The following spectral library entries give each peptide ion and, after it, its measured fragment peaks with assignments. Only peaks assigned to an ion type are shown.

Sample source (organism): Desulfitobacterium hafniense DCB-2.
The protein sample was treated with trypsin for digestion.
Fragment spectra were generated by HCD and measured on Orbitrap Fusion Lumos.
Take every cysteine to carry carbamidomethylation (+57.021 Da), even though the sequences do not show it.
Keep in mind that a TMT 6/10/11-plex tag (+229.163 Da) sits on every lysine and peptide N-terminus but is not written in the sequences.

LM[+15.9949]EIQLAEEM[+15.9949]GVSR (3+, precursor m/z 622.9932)
101.072 95 immonium Q
102.056 73 immonium E
157.135 36 LA-CO internal
158.094 44 y1-NH3
173.094 43 AE-CO internal
175.120 144 y1
185.130 33 LA internal
201.089 67 AE internal
230.172 116 intact tag
242.152 42 IQ internal
245.127 93 y2-NH3
262.153 149 y2
315.262 62 a1
343.258 235 b1
418.245 227 y4
426.295 101 b2-CH4SO
490.294 325 b2
501.282 204 y5-CH4SO
555.339 309 b3-CH4SO
565.281 82 y5
591.343 168 a3
619.338 999 b3
630.326 234 y6-CH4SO
668.424 127 b4-CH4SO
694.324 98 y6
704.428 94 a4
732.423 405 b4
759.369 363 y7-CH4SO
796.483 212 b5-CH4SO
823.368 131 y7
830.407 466 y8-CH4SO
832.487 52 a5
860.482 444 b5
894.405 147 y8
909.569 34 b6-CH4SO
943.492 287 y9-CH4SO
973.567 46 b6
1007.490 75 y9
1071.551 93 y10-CH4SO
Estimated confidence: 99%

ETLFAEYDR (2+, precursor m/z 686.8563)
102.056 72 immonium E
112.088 63 immonium R-NH3
120.082 181 immonium F
136.077 490 immonium Y
158.094 169 y1-NH3
175.120 999 y1
187.146 59 TL-CO internal
201.089 94 AE internal
215.141 79 TL internal
219.115 67 FA internal
230.172 630 intact tag
273.122 221 y2-NH3
279.100 67 YD internal
290.148 68 y2
331.221 224 a1
348.158 89 FAE internal
359.216 346 b1
362.211 43 TLF internal
432.269 100 a2
436.186 149 y3-NH3
442.254 53 b2-H2O
453.213 289 y3
460.265 435 b2
545.355 161 a3
555.339 50 b3-H2O
573.350 600 b3
653.294 112 y5
677.851 44 prec-H2O^2
692.424 110 a4
720.419 615 b4
763.461 61 a5
791.456 465 b5
800.363 164 y6
892.505 100 a6
913.448 159 y7
920.500 437 b6
1014.496 362 y8
1198.586 164 b8
Estimated confidence: 99%

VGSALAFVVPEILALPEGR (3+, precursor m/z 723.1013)
120.082 546 immonium F
197.130 39 VP internal
199.109 173 PE-CO internal
227.104 472 PE internal
230.172 151 intact tag
232.143 137 y2
340.189 171 PEI internal
441.213 114 y4-NH3
445.304 38 a3
453.275 59 PEIL internal
458.240 241 y4
524.312 79 PEILA internal
544.334 239 b4
571.325 115 y5
637.398 49 PEILAL internal
642.362 268 y6
657.419 511 b5
728.456 999 b6
755.447 189 y7
847.532 88 a7
868.531 185 y8
875.526 710 b7
974.595 289 b8
997.572 62 y9
1073.664 119 b9
1094.628 839 y10
1193.699 107 y11
Estimated confidence: 99%

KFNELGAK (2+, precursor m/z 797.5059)
230.172 999 intact tag
376.279 252 y1
447.316 110 y2
489.298 37 b4^2
504.338 286 y3
559.438 179 a1
587.433 395 b1
617.423 226 y4
706.507 107 a2
728.455 32 y5-H2O
734.502 105 b2
746.466 80 y5
788.501 51 prec-H2O^2
788.994 75 prec-NH3^2
820.551 46 a3
843.483 34 y6-NH3
848.546 260 b3
860.510 147 y6
949.594 270 a4
977.590 476 b4
989.569 51 y7-H2O
1007.579 282 y7
1062.679 145 a5
1090.674 226 b5
1147.696 202 b6
1190.738 110 a7
1218.732 161 b7
Estimated confidence: 99%

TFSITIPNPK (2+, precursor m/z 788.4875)
230.172 676 intact tag
376.278 202 y1
473.333 999 y2
565.323 540 b3
587.375 149 y3
678.407 314 b4
684.430 862 y4
761.446 285 b5-H2O
779.457 592 b5
864.542 152 a6
892.537 261 b6
1103.630 184 b8
Estimated confidence: 99%

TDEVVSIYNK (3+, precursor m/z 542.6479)
102.056 115 immonium E
136.077 546 immonium Y
230.172 999 intact tag
376.279 776 y1
446.249 198 b2
490.323 623 y2
547.297 129 a3
575.292 861 b3
646.366 184 a4
653.387 598 y3
674.361 776 b4
773.430 218 b5
842.452 473 b6-H2O
853.506 93 y5
860.463 281 b6
Estimated confidence: 99%